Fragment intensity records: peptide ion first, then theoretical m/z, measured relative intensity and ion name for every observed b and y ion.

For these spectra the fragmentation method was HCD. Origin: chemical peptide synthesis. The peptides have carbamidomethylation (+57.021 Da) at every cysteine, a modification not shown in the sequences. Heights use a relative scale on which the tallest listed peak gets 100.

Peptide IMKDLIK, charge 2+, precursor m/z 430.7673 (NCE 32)
147.113 : 61.3 [y1] / 245.132 : 11.6 [b2] / 260.197 : 15.6 [y2] / 373.281 : 19.1 [y3] / 374.225 : 13.6 [y6^2+]
601.338 : 30.2 [b5] / 616.403 : 82.3 [y5] / 747.443 : 100.0 [y6]

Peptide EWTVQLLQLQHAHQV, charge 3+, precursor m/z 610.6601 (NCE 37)
118.086 : 13.3 [y1] / 246.145 : 34.8 [y2] / 316.129 : 29.2 [b2] / 383.204 : 100.0 [y3] / 417.177 : 13.6 [b3]
454.241 : 47.7 [y4] / 480.754 : 14.6 [y8^2+] / 537.296 : 33.8 [y9^2+] / 591.300 : 94.5 [y5] / 593.838 : 16.8 [y10^2+]
657.867 : 14.9 [y11^2+] / 719.358 : 41.9 [y6] / 832.442 : 84.1 [y7] / 960.501 : 58.9 [y8] / 1073.585 : 76.4 [y9]
1186.669 : 37.0 [y10]

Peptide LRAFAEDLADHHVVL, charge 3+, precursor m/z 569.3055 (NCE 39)
132.102 : 33.5 [y1] / 231.170 : 19.0 [y2] / 270.192 : 7.2 [b2] / 280.171 : 1.9 [b5^2+] / 341.230 : 3.9 [b3]
402.206 : 3.2 [b7^2+] / 467.298 : 3.4 [y4] / 488.298 : 19.0 [b4] / 559.335 : 29.4 [b5] / 604.357 : 2.8 [y5]
620.309 : 25.0 [b11^2+] / 688.378 : 21.9 [b6] / 688.839 : 15.1 [b12^2+] / 719.383 : 1.9 [y6] / 738.373 : 2.3 [b13^2+]
790.421 : 1.9 [y7] / 803.405 : 100.0 [b7] / 916.489 : 7.6 [b8] / 987.526 : 4.8 [b9] / 1102.553 : 59.0 [b10]
1239.612 : 45.3 [b11]

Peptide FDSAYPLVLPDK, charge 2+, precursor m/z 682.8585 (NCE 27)
147.113 : 2.1 [y1] / 262.140 : 1.7 [y2] / 263.103 : 24.7 [b2] / 350.135 : 12.1 [b3] / 359.193 : 34.4 [y3]
391.245 : 7.9 [y7^2+] / 421.172 : 9.7 [b4] / 472.277 : 22.7 [y4] / 472.776 : 5.2 [y8^2+] / 571.345 : 5.0 [y5]
584.235 : 8.3 [b5] / 684.429 : 3.1 [y6] / 781.482 : 100.0 [y7] / 794.372 : 1.0 [b7] / 893.440 : 1.9 [b8]
944.545 : 27.7 [y8] / 1006.524 : 1.2 [b9] / 1015.582 : 10.0 [y9] / 1102.614 : 25.6 [y10] / 1217.641 : 6.8 [y11]

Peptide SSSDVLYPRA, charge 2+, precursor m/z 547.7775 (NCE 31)
175.071 : 52.7 [b2] / 343.209 : 72.9 [y3] / 377.130 : 31.0 [b4] / 506.272 : 100.0 [y4]

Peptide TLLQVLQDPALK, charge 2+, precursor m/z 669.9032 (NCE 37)
147.113 : 5.7 [y1] / 215.139 : 56.7 [b2] / 260.197 : 12.3 [y2] / 328.223 : 9.4 [b3] / 331.234 : 4.9 [y3]
336.190 : 0.1 [y6^2+] / 392.732 : 0.6 [y7^2+] / 428.287 : 100.0 [y4] / 442.266 : 0.9 [y8^2+] / 456.282 : 3.4 [b4]
543.314 : 12.7 [y5] / 555.350 : 2.3 [b5] / 668.434 : 0.3 [b6] / 671.372 : 9.8 [y6] / 784.456 : 21.5 [y7]
883.525 : 18.3 [y8] / 1011.583 : 5.0 [y9] / 1124.667 : 4.3 [y10]

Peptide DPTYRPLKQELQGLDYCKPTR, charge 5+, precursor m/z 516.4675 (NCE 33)
175.119 : 27.0 [y1] / 213.087 : 15.1 [b2] / 276.167 : 5.6 [y2] / 314.135 : 5.6 [b3] / 331.176 : 6.5 [y5^2+]
373.219 : 100.0 [y3] / 412.708 : 26.9 [y6^2+] / 413.205 : 16.6 [y10^3+] / 470.221 : 38.5 [y7^2+] / 501.314 : 28.9 [y4]
526.763 : 7.3 [y8^2+] / 555.274 : 61.1 [y9^2+] / 619.303 : 19.2 [y10^2+] / 661.345 : 27.6 [y5] / 675.845 : 7.7 [y11^2+]
820.444 : 10.8 [b14^2+] / 824.408 : 12.6 [y6] / 939.435 : 14.8 [y7] / 1109.541 : 5.1 [y9]